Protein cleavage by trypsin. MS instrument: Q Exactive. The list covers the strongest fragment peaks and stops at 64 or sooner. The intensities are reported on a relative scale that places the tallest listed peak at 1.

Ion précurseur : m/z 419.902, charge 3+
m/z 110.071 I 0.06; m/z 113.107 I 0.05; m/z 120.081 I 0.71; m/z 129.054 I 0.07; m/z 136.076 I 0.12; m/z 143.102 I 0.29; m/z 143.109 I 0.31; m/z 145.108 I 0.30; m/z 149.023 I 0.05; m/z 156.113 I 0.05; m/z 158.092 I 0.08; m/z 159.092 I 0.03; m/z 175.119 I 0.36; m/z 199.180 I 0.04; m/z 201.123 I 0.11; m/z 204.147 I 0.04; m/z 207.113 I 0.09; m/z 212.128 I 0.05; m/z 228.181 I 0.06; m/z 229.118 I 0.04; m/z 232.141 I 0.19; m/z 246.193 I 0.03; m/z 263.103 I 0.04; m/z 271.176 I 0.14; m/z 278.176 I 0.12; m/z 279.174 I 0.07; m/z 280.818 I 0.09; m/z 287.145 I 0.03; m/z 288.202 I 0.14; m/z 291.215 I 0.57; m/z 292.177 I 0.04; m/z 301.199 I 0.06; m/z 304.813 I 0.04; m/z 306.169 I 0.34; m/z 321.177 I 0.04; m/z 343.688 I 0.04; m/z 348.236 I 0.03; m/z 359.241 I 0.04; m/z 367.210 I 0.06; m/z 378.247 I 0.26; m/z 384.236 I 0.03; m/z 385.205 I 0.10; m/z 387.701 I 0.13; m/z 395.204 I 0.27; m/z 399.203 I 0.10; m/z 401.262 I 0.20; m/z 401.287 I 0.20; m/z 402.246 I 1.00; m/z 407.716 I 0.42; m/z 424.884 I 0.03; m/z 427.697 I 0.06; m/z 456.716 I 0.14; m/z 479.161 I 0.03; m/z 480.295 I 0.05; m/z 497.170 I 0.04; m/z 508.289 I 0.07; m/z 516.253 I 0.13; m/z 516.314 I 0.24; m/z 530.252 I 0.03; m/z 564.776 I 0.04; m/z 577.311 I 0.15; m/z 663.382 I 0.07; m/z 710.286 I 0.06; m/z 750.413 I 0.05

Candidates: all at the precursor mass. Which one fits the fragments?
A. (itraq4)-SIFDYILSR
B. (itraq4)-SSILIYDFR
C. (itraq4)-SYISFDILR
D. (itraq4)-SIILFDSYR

Best fit: C
Compare the matched b and y ions: 2 for A, 2 for B, 9 for C and 2 for D.

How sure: 99%
Matched peaks:
  120.08 imm. F
  136.08 imm. Y
  145.11 tag ion
  158.09 y1-NH3
  175.12 y1
  204.15 a1
  232.14 b1
  271.18 y2-NH3
  288.20 y2
  367.21 a2
  395.20 b2
  401.29 y3
  480.30 a3
  508.29 b3
  516.31 y4
  577.31 b4-H2O
  663.38 y5
  750.41 y6